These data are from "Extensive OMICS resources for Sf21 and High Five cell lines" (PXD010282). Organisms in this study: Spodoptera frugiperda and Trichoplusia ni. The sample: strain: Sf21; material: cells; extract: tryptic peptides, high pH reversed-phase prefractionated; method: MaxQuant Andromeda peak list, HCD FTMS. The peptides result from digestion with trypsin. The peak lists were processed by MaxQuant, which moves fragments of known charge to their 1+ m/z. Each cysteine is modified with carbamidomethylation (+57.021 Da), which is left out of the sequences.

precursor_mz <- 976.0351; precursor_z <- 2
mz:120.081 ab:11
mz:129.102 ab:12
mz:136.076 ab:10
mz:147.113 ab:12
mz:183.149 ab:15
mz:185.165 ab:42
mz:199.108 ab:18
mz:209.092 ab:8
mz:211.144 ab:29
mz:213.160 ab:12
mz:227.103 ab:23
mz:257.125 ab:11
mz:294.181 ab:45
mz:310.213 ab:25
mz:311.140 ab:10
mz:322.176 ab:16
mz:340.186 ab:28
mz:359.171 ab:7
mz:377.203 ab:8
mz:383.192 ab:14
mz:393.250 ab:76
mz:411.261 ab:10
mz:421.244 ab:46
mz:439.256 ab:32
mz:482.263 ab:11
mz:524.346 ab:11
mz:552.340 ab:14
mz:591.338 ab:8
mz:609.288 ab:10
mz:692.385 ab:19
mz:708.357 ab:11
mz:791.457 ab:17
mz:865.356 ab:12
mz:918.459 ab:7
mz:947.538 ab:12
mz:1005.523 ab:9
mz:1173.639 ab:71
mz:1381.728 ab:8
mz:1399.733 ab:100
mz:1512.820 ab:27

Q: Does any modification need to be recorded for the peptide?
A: Modifications to report: none.

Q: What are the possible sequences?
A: EPLVLPEPEGVVTTLTEK [near certain, 99%]

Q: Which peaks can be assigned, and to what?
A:
mz,ion
129.102,y1-H2O
147.113,y1
183.149,internal-PL-CO
185.165,internal-LV-CO
199.108,a2
209.092,b2-H2O
211.144,internal-PL
213.160,internal-LV
227.103,b2
310.213,internal-PLV
322.176,b3-H2O
340.186,b3
377.203,y3
383.192,internal-PEGV
411.261,a4
421.244,b4-H2O
439.256,b4
482.263,internal-PEGVV
524.346,a5
552.340,b5
591.338,y5
609.288,internal-PEPEGV
692.385,y6
791.457,y7
947.538,y9
1173.639,y11
1381.728,y13-H2O
1399.733,y13
1512.820,y14